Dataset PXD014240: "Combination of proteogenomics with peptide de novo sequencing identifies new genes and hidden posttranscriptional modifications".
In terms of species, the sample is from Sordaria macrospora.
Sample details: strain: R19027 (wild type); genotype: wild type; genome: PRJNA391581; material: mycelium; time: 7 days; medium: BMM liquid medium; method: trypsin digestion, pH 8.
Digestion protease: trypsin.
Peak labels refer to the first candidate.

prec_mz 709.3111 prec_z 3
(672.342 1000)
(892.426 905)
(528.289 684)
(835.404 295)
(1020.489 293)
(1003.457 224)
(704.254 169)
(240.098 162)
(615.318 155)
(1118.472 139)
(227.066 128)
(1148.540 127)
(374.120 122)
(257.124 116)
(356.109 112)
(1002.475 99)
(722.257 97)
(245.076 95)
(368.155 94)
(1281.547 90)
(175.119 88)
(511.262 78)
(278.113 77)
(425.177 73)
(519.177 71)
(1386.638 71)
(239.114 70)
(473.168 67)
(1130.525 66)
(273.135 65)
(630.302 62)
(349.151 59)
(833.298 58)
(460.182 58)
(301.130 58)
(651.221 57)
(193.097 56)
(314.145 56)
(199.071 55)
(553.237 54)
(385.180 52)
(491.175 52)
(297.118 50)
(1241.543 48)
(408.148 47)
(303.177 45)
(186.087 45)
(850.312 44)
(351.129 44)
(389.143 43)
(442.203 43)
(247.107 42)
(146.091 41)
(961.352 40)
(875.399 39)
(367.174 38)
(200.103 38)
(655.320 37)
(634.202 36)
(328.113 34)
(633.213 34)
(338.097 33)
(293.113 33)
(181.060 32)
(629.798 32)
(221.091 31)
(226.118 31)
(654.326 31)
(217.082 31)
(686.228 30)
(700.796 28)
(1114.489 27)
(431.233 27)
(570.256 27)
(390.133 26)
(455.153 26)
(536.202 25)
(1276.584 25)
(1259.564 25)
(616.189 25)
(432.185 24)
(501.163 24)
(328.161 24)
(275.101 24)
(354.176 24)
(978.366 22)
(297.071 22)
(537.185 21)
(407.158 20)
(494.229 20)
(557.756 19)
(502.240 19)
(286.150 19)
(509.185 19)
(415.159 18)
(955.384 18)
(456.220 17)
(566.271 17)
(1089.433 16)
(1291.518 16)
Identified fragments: y1 +R = 175.119, y2 +Q = 303.177, y3 +Q = 431.233, y4 +P = 528.289, y5 +S = 615.318, y6 +G = 672.342, y7 +Y = 835.404, y8 +G = 892.426, y9 +Q = 1020.489, y10 +Q = 1148.540, y11 +Q = 1276.584, b2 +ED = 245.076, b3 +E = 374.120, b4 +Y = 537.185, b5 +N = 651.221, b6 +A = 722.257, b7 +Q = 850.312, b8 +Q = 978.366, b11 +QQG = 1291.518, y2-NH3 = 286.150, y4-NH3 = 511.262, y6-H2O = 654.326, y6-NH3 = 655.320, y6-NH3 2+ = 328.161, y8-NH3 = 875.399, y9-H2O = 1002.475, y9-NH3 = 1003.457, y9-NH3 2+ = 502.240, y10-H2O = 1130.525, y10-NH3 2+ = 566.271, y11-NH3 = 1259.564, y11-H2O 2+ = 629.798, y12-H2O = 1386.638, b2-H2O = 227.066, b3-H2O = 356.109, b4-H2O = 519.177, b5-H2O = 633.213, b5-NH3 = 634.202, b6-H2O = 704.254, b7-NH3 = 833.298, b8-NH3 = 961.352, a2 = 217.082, a4 = 509.185, internal NA = 186.087, internal GY-CO = 193.097, internal AQ = 200.103, internal GY = 221.091, internal PQ = 226.118, internal QQ = 257.124, internal EY-H2O = 275.101, internal YN = 278.113, internal EY = 293.113, internal NAQ = 314.145, internal YNA = 349.151, internal PQQ = 354.176, internal QQQ = 385.180, internal EYN-H2O = 389.143, internal EYN = 407.158, internal NAQQ = 442.203, internal AQQQ = 456.220
Sequence: EDEYNAQQQQGYGSPQQR
Match probability: 0.99
Modifications: none; Calculated monoisotopic mass: 2124.9097 Da; Mass error: +0.8 ppm; Share of listed intensity explained: 77%; Bond coverage: 16 of 17; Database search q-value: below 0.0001; Protein: Protein kinase C-like (SMACR_04666, A0A8S8ZTD4); Order not fixed by the main ion series: E1-D2